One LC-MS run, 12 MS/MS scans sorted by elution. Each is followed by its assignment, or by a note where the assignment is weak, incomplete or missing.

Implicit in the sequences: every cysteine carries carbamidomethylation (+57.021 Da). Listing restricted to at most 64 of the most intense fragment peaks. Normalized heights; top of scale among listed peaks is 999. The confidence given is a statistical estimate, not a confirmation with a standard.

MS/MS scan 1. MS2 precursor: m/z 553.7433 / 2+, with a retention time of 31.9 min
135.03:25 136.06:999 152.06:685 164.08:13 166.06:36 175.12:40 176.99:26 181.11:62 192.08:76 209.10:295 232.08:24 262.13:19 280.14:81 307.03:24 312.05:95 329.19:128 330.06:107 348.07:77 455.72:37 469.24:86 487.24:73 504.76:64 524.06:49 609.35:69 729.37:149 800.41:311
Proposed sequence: AHASLMS[+79.9663]PGR [more likely than not, 75%]; alternatively AHAS[+79.9663]LMSPGR [less likely, 25%]
Explained peaks (best match): 175.12 -> y1+ | 329.19 -> y3+ | 209.10 -> b2+ | 280.14 -> b3+ | 729.37 -> y7-H3PO4+ | 800.41 -> y8-H3PO4+ | 469.24 -> y9-H3PO4++ | 262.13 -> b3-H2O+ | 181.11 -> a2+ | 504.76 -> p-H3PO4++

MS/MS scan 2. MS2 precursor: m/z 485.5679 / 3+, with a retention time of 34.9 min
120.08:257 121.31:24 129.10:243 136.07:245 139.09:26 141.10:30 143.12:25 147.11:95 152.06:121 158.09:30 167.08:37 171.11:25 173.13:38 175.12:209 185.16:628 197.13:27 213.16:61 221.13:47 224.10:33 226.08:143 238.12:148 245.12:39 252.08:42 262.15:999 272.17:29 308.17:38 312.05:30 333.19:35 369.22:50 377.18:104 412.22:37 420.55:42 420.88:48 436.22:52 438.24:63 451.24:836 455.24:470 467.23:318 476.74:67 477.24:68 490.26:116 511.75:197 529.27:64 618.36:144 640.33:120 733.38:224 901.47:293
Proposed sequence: VLSSS[+79.9663]PADKLDSR [more likely than not, 65%]; alternatively VLSS[+79.9663]SPADKLDSR [less likely, 30%]; alternatively VLS[+79.9663]SSPADKLDSR [less likely, 5%]
Explained peaks (best match): 175.12 -> y1+ | 262.15 -> y2+ | 377.18 -> y3+ | 490.26 -> y4+ | 618.36 -> y5+ | 733.38 -> y6+ | 901.47 -> y8+ | 451.24 -> y8++ | 213.16 -> b2+ | 158.09 -> y1-NH3+ | 245.12 -> y2-NH3+ | 529.27 -> y10-H3PO4++ | 185.16 -> a2+ | 412.22 -> internal PADK | 640.33 -> internal PADKLD

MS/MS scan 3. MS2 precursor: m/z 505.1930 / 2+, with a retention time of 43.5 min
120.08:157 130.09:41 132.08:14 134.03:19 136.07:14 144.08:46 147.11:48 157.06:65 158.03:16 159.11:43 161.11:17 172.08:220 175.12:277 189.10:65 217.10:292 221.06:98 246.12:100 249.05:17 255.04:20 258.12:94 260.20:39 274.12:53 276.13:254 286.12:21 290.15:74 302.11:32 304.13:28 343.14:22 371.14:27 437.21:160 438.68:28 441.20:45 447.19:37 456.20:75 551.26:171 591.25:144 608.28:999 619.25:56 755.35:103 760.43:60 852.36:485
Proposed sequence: SS[+79.9663]FGNFDR [about even, 50%]; alternatively S[+79.9663]SFGNFDR [about even, 50%]
Explained peaks (best match): 175.12 -> y1+ | 290.15 -> y2+ | 437.21 -> y3+ | 551.26 -> y4+ | 276.13 -> y4++ | 608.28 -> y5+ | 755.35 -> y6+ | 255.04 -> b2+ | 591.25 -> y5-NH3+ | 157.06 -> b2-H3PO4+ | 304.13 -> b3-H3PO4+ | 456.20 -> p-H3PO4++ | 120.08 -> imm F

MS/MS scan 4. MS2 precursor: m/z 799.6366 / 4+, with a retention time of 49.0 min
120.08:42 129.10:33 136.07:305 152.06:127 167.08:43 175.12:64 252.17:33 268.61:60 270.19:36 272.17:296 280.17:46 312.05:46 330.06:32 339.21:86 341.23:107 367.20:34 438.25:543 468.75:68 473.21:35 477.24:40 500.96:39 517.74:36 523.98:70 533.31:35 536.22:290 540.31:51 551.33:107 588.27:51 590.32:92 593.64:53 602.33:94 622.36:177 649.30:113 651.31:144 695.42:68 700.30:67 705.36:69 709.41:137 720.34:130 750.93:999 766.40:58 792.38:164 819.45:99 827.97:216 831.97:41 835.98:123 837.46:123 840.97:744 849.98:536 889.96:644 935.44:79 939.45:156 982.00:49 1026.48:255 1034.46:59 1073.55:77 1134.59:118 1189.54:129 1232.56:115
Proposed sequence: ALRPPHGPPRPGALT[+79.9663]PTPS[+79.9663]LSSQALPS[+79.9663]PR [about even, 55%]; alternatively ALRPPHGPPRPGALT[+79.9663]PTPSLS[+79.9663]SQALPS[+79.9663]PR [less likely, 25%]; alternatively ALRPPHGPPRPGALTPT[+79.9663]PS[+79.9663]LSSQALPS[+79.9663]PR [less likely, 5%]; alternatively something else [less likely, 15%]
Explained peaks (best match): 175.12 -> y1+ | 272.17 -> y2+ | 536.22 -> y4+ | 268.61 -> y4++ | 649.30 -> y5+ | 720.34 -> y6+ | 935.44 -> y8+ | 700.30 -> y12++ | 341.23 -> b3+ | 540.31 -> b10++ | 709.41 -> b14++ | 438.25 -> y4-H3PO4+ | 551.33 -> y5-H3PO4+ | 622.36 -> y6-H3PO4+ | 651.31 -> y12-H3PO4++ | 750.93 -> b15-H3PO4++ | 849.98 -> b17-H3PO4++ | 889.96 -> b17-H2O++ | 982.00 -> b19-H3PO4++ | 270.19 -> internal LR

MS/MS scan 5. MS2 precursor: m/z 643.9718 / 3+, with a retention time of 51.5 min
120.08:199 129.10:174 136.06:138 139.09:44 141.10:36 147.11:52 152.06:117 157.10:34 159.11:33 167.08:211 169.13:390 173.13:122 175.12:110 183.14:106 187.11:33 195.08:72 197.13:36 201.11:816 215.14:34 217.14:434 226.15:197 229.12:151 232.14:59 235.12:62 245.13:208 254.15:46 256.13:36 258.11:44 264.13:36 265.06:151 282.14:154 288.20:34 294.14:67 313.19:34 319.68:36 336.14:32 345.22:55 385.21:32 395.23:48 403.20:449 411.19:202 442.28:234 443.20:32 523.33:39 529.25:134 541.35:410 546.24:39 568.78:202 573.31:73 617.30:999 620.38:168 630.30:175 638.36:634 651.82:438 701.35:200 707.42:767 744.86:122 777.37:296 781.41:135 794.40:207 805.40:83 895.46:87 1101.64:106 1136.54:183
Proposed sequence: IMVSVS[+79.9663]PPEEHAMPIGR [almost certain, 99%]
Explained peaks: 175.12 -> y1+ | 232.14 -> y2+ | 345.22 -> y3+ | 442.28 -> y4+ | 573.31 -> y5+ | 781.41 -> y7+ | 1136.54 -> y10+ | 568.78 -> y10++ | 617.30 -> y11++ | 245.13 -> b2+ | 651.82 -> y12-H3PO4++ | 701.35 -> y13-H3PO4++ | 744.86 -> y14-H3PO4++ | 794.40 -> y15-H3PO4++ | 630.30 -> b12-H3PO4++ | 217.14 -> a2+

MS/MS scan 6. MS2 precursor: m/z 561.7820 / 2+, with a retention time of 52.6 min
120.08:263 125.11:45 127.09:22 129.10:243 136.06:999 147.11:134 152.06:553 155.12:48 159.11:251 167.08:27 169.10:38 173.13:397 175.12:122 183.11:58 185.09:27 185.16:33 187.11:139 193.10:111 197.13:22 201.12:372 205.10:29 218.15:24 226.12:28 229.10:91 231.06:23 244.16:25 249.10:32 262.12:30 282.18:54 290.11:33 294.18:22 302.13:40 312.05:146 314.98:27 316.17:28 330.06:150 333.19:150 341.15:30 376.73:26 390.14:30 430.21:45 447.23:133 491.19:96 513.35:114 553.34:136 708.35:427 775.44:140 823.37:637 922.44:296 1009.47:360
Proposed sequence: LSVDFNNWK [almost certain, 99%]
Explained peaks: 147.11 -> y1+ | 333.19 -> y2+ | 447.23 -> y3+ | 708.35 -> y5+ | 823.37 -> y6+ | 922.44 -> y7+ | 1009.47 -> y8+ | 201.12 -> b2+ | 129.10 -> y1-H2O+ | 316.17 -> y2-NH3+ | 430.21 -> y3-NH3+ | 183.11 -> b2-H2O+ | 282.18 -> b3-H2O+ | 173.13 -> a2+ | 159.11 -> internal SV-CO | 169.10 -> internal SV-H2O | 187.11 -> internal SV | 262.12 -> internal FN | 302.13 -> internal SVD | 491.19 -> internal DFNN | 120.08 -> imm F

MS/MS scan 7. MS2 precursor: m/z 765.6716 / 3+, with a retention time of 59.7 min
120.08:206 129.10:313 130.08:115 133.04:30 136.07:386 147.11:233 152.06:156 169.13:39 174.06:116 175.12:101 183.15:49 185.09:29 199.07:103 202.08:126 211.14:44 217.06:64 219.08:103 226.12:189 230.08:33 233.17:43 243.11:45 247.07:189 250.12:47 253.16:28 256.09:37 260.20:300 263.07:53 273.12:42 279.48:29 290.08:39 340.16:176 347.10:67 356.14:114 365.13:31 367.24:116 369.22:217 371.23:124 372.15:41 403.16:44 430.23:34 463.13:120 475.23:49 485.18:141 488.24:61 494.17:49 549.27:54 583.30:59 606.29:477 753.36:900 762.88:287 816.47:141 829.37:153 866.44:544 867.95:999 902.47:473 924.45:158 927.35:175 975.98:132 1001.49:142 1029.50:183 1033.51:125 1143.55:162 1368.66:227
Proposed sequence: MDM[+15.9949]S[+79.9663]PLRPQNYLFGCELK [highly likely, 95%]
Explained peaks: 147.11 -> y1+ | 260.20 -> y2+ | 549.27 -> y4+ | 606.29 -> y5+ | 753.36 -> y6+ | 866.44 -> y7+ | 1029.50 -> y8+ | 1143.55 -> y9+ | 1368.66 -> y11+ | 762.88 -> y12++ | 867.95 -> y14++ | 247.07 -> b2+ | 927.35 -> b7+ | 129.10 -> y1-H2O+ | 130.08 -> y1-NH3+ | 371.23 -> y3-H2O+ | 902.47 -> y15-H3PO4++ | 975.98 -> y16-H3PO4++ | 463.13 -> b4-H3PO4+ | 829.37 -> b7-H3PO4+ | 219.08 -> a2+ | 183.15 -> internal PL-CO | 211.14 -> internal PL | 226.12 -> internal PQ | 243.11 -> internal QN | 263.07 -> internal DM[+15.9949] | 290.08 -> internal CE | 340.16 -> internal PQN | 347.10 -> internal GCE | 365.13 -> internal FGC | 367.24 -> internal PLR | 494.17 -> internal FGCE | 120.08 -> imm F | 133.04 -> imm C(cam)

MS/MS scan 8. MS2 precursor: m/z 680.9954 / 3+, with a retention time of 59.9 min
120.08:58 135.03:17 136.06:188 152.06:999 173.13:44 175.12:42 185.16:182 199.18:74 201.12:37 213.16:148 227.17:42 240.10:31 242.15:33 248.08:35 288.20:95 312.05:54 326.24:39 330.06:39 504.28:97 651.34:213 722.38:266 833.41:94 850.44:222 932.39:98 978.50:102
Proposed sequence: LSHSASS[+79.9663]LSLQQAFSELR [less likely, 30%]; alternatively LSHS[+79.9663]ASSLSLQQAFSELR [less likely, 25%]; alternatively LSHSAS[+79.9663]SLSLQQAFSELR [less likely, 25%]; alternatively LSHSASSLS[+79.9663]LQQAFSELR [less likely, 10%]; alternatively something else [less likely, 10%]
Explained peaks (best match): 175.12 -> y1+ | 288.20 -> y2+ | 504.28 -> y4+ | 651.34 -> y5+ | 722.38 -> y6+ | 850.44 -> y7+ | 978.50 -> y8+ | 201.12 -> b2+ | 833.41 -> y7-NH3+ | 932.39 -> b9-H2O+ | 173.13 -> a2+ | 242.15 -> internal LQ | 120.08 -> imm F

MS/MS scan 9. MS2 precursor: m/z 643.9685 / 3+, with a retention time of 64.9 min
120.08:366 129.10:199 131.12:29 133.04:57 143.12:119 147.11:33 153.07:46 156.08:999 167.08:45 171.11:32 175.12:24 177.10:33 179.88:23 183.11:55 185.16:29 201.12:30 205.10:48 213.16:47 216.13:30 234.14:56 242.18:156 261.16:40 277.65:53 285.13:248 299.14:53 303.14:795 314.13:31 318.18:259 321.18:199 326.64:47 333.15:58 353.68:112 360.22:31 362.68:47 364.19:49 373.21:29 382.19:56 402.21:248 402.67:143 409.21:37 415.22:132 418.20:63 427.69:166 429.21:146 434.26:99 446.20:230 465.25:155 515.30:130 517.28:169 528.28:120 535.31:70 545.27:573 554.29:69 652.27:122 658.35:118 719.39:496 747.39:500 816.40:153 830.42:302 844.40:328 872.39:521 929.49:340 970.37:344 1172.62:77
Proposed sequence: KLS[+79.9663]DQCTGLQGFLVFH [almost certain, 99%]
Explained peaks: 156.08 -> y1+ | 303.14 -> y2+ | 402.21 -> y3+ | 515.30 -> y4+ | 719.39 -> y6+ | 242.18 -> b2+ | 205.10 -> b3++ | 652.27 -> b5+ | 326.64 -> b5++ | 970.37 -> b8+ | 285.13 -> y2-H2O+ | 830.42 -> y7-NH3+ | 554.29 -> b5-H3PO4+ | 277.65 -> b5-H3PO4++ | 872.39 -> b8-H3PO4+ | 143.12 -> internal GL-CO | 171.11 -> internal GL | 185.16 -> internal LV-CO | 213.16 -> internal LV | 261.16 -> internal FL | 318.18 -> internal GFL | 333.15 -> internal QGF | 120.08 -> imm F | 133.04 -> imm C(cam)

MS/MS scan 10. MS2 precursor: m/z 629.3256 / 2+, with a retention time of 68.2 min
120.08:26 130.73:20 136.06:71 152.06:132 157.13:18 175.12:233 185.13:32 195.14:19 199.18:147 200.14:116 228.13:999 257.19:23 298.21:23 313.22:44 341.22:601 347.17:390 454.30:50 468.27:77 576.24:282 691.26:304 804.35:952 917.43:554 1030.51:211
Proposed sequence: INILLQTY[+79.9663]IS [less likely, 15%]; alternatively INILLQTYIS[+79.9663] [less likely, 10%]; alternatively something else [more likely than not, 75%]
Explained peaks (best match): 691.26 -> y5+ | 804.35 -> y6+ | 917.43 -> y7+ | 1030.51 -> y8+ | 228.13 -> b2+ | 341.22 -> b3+ | 454.30 -> b4+ | 200.14 -> a2+ | 313.22 -> a3+

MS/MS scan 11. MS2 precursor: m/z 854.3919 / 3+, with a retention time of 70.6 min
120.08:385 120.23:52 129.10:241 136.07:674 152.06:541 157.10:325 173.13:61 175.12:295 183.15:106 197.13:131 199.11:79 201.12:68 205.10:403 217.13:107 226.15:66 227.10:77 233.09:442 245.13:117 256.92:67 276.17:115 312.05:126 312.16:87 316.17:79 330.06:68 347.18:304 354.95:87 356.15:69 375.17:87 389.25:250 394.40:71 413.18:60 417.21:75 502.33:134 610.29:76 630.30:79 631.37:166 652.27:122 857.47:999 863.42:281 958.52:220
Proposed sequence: TMLAGYTPFANGPS[+79.9663]DTPEEILTR [more likely than not, 65%]; alternatively TMLAGYT[+79.9663]PFANGPSDTPEEILTR [less likely, 10%]; alternatively TMLAGYTPFANGPSDT[+79.9663]PEEILTR [less likely, 5%]; alternatively something else [less likely, 20%]
Explained peaks (best match): 175.12 -> y1+ | 276.17 -> y2+ | 389.25 -> y3+ | 502.33 -> y4+ | 631.37 -> y5+ | 857.47 -> y7+ | 958.52 -> y8+ | 233.09 -> b2+ | 417.21 -> b4+ | 863.42 -> y16-H3PO4++ | 205.10 -> a2+ | 199.11 -> internal TP | 217.13 -> internal PF-CO | 227.10 -> internal PE | 245.13 -> internal PF | 316.17 -> internal MLA | 120.08 -> imm F

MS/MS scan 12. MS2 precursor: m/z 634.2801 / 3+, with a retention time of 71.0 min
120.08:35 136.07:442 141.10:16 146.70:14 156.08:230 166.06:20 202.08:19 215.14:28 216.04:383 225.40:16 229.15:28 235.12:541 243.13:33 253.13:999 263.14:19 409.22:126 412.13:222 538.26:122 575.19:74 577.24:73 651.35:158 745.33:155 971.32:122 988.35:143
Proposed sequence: NSFNNPAY[+79.9663]YVLEGVPH [more likely than not, 75%]; alternatively NSFNNPAYY[+79.9663]VLEGVPH [less likely, 20%]
Explained peaks (best match): 156.08 -> y1+ | 253.13 -> y2+ | 409.22 -> y4+ | 538.26 -> y5+ | 651.35 -> y6+ | 202.08 -> b2+ | 577.24 -> b5+ | 745.33 -> b7+ | 988.35 -> b8+ | 235.12 -> y2-H2O+ | 971.32 -> b8-NH3+ | 215.14 -> internal LE-CO | 243.13 -> internal LE | 263.14 -> internal YV | 412.13 -> internal PAY[+79.9663] | 575.19 -> internal PAY[+79.9663]Y | 120.08 -> imm F | 136.07 -> imm Y | 216.04 -> imm Y(ph)

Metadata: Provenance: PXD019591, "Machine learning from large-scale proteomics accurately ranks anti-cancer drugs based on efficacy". The sample was prepared from Homo sapiens. Experimental condition: material: cancer cell line. The digesting enzyme was trypsin. The mass spectrometer was Q Exactive Plus.